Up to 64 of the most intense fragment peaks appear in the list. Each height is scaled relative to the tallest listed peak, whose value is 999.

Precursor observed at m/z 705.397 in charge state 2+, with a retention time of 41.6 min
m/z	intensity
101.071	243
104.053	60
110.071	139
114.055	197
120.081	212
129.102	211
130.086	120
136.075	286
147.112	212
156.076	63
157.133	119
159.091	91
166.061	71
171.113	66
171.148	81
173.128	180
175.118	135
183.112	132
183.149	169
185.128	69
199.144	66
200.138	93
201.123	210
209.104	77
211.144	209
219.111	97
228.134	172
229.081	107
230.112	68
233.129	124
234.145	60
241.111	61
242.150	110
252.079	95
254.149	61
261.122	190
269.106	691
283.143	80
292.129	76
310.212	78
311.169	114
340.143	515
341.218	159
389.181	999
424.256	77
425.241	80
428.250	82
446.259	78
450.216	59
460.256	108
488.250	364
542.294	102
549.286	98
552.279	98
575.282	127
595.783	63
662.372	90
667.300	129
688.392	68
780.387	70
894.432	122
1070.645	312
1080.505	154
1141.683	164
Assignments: [(104.053, "imm(M)"), (110.071, "imm(H)"), (129.102, "y1-18"), (130.086, "y1-17"), (147.112, "y1"), (241.111, "a2"), (269.106, "b2"), (310.212, "int. PVL"), (340.143, "b3"), (549.286, "y5"), (662.372, "y6"), (1070.645, "y10"), (1141.683, "y11")]
Potential peptides:
1) MHAPVLVLSDSLK [90%]
Molecular formula: C63H108N16O18S | Calculated monoisotopic mass: 1408.7748 Da | Share of listed intensity explained: 28% | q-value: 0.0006
Another precursor seems to contribute: VTQWNLDFTER, charge 2, m/z 704.85; its peaks: y1 175.118, b2 201.123, y4 552.279, y5 667.300, y6 780.387, y7 894.432, y8 1080.505

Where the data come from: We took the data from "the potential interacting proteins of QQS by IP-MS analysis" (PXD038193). Species: Arabidopsis thaliana. Anthers at flower stages 12-15 were collected; proteins were immunoprecipitated via the FLAG or GFP tag and analysed by LC-MS/MS on an LTQ instrument. Experimental condition: material: anthers; time: flower stage 12-15; genotype: QQS overexpression (35S:QQS-Flag); extract: anti-FLAG immunoprecipitation. The sample was digested using trypsin. Recorded with HCD fragmentation (instrument: LTQ).